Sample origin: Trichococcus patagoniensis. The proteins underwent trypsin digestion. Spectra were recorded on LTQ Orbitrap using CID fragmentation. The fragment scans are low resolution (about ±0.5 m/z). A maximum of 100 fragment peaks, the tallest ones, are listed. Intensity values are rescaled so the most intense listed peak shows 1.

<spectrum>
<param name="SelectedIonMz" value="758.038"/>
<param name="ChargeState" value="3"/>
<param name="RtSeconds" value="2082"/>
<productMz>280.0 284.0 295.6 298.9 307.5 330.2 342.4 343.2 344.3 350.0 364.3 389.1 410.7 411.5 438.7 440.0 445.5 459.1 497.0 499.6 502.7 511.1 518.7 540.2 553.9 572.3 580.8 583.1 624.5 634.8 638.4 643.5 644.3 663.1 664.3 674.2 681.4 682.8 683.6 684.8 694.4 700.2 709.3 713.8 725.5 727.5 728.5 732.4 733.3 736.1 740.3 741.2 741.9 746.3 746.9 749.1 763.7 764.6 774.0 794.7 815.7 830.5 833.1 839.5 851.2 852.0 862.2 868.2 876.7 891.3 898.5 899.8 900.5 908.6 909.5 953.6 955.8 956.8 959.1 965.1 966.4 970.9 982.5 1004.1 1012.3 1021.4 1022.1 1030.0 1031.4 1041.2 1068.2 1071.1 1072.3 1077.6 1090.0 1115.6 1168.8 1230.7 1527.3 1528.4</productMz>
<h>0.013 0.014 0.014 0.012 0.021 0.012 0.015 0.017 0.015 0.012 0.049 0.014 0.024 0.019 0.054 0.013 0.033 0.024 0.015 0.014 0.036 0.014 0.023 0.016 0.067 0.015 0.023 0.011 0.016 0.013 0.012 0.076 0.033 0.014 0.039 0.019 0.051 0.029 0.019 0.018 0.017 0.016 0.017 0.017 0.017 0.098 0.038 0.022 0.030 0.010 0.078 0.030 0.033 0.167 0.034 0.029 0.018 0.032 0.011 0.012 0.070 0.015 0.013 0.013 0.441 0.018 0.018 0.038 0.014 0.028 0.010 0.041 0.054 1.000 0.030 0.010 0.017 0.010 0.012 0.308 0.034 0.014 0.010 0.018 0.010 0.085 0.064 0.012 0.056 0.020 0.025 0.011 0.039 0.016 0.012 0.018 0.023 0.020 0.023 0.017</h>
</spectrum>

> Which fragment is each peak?
727.5: y6, 364.3: y6 2+, 741.9: y12 2+, 815.7: y13 2+ +M[+15.9949], 851.2: y14 2+ +A, 908.6: y15 2+ +D, 965.1: y16 2+ +L, 1021.4: y17 2+ +L, 1072.3: y18 2+ +T, 643.5: b6, 764.6: b13-H2O 2+, 728.5: y6 iso1

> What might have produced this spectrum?
ETLLDAM[+15.9949]DHPENYPQLTIR
How sure: secure, 99%

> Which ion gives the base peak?
The m/z 908.6 peak is y15 2+, meaning the last 15 residues (DAMDHPENYPQLTIR), charge 2+.

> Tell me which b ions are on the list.
b6.

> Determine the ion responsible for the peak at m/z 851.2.
That's y14 2+ at m/z 851.2, in other words the last 14 residues (AMDHPENYPQLTIR), charge 2+.

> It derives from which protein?
Formate acetyltransferase (C8U37_10827, A0A2T5IKY9), residues 696 to 714.